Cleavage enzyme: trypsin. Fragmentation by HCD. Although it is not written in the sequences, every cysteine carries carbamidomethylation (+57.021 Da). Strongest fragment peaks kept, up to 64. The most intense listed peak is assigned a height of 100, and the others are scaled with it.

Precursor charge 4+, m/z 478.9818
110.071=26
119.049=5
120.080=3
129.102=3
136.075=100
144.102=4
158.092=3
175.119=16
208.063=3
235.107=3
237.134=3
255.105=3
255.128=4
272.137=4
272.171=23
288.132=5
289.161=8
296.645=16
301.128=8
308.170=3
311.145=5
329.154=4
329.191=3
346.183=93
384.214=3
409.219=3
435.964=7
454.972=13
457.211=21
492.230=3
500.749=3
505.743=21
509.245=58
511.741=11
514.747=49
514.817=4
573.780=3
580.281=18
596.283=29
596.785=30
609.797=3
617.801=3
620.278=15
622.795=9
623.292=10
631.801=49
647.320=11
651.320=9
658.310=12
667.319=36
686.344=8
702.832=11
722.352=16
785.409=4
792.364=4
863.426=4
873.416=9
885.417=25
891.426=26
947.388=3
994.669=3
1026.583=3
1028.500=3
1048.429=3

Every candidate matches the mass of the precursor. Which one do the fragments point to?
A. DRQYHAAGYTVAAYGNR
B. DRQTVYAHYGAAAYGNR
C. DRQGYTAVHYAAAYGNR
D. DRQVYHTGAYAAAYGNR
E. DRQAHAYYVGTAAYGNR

Answer: C (DRQGYTAVHYAAAYGNR).

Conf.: 99%
Interpreted peaks: Imm-H (110.071), Imm-Y (136.075), y1-NH3 (158.092), y1 (175.119), int. YA (235.107), int. VH (237.134), b2-NH3 (255.105), y4^2+ (255.128), b2 (272.137), y2 (289.161), int. HY (301.128), int. AVH (308.170), y3-NH3 (329.154), y3 (346.183), int. TAVH (409.219), b4 (457.211), b9-H2O^2+ (505.743), y4 (509.245), y9^2+ (511.741), b9^2+ (514.747), y5 (580.281), b10^2+ (596.283), y11^2+ (596.785), b5 (620.278), b11-H2O^2+ (622.795), b11-NH3^2+ (623.292), b11^2+ (631.801), y12^2+ (647.320), y6 (651.320), b12-H2O^2+ (658.310), b12^2+ (667.319), b13^2+ (702.832), y7 (722.352), b7 (792.364), b8-H2O (873.416), y8 (885.417), b8 (891.426), b9 (1028.500)